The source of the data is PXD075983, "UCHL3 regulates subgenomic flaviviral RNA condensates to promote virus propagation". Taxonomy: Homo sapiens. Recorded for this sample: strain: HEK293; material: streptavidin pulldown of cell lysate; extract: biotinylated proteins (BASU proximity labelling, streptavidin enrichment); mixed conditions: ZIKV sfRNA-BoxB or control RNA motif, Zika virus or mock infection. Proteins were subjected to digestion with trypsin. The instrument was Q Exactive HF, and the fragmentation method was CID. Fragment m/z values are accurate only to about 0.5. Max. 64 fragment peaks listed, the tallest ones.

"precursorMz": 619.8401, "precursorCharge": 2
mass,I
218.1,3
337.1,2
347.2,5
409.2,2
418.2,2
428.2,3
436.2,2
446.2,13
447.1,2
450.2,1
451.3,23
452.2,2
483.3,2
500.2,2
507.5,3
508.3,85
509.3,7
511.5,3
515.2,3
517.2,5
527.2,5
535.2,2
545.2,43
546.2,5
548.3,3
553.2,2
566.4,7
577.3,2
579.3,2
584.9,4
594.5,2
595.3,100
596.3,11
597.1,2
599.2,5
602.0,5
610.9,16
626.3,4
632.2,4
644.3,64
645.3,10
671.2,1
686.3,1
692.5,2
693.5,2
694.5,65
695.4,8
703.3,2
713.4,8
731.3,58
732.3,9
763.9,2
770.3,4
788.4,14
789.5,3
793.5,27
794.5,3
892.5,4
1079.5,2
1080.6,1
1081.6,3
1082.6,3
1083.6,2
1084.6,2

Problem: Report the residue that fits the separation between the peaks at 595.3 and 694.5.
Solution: Gap of 99.2 observed, consistent with residue mass 99.1 for valine (V).

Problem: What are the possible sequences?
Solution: GC[+57.0215]EVVVSGK[+304.2071] (prob. 99%)

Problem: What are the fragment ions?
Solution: 451.3 -> y1 +K[+304.2071] | 508.3 -> y2 +G | 595.3 -> y3 +S | 694.5 -> y4 +V | 793.5 -> y5 +V | 892.5 -> y6 +V | 511.5 -> y7^2+ +E | 218.1 -> b2 +GC[+57.0215] | 347.2 -> b3 +E | 446.2 -> b4 +V | 545.2 -> b5 +V | 644.3 -> b6 +V | 731.3 -> b7 +S | 788.4 -> b8 +G | 428.2 -> b4-H2O | 527.2 -> b5-H2O | 626.3 -> b6-H2O | 713.4 -> b7-H2O | 770.3 -> b8-H2O | 418.2 -> a4 | 517.2 -> a5 | 703.3 -> a7 | 610.9 -> precursor-H2O^2+ | 447.1 -> b4 isotope | 452.2 -> y1 isotope | 509.3 -> y2 isotope | 546.2 -> b5 isotope | 596.3 -> y3 isotope | 645.3 -> b6 isotope | 695.4 -> y4 isotope | 732.3 -> b7 isotope | 789.5 -> b8 isotope | 794.5 -> y5 isotope

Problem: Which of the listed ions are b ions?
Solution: b2, b3, b4, b5, b6, b7 and b8.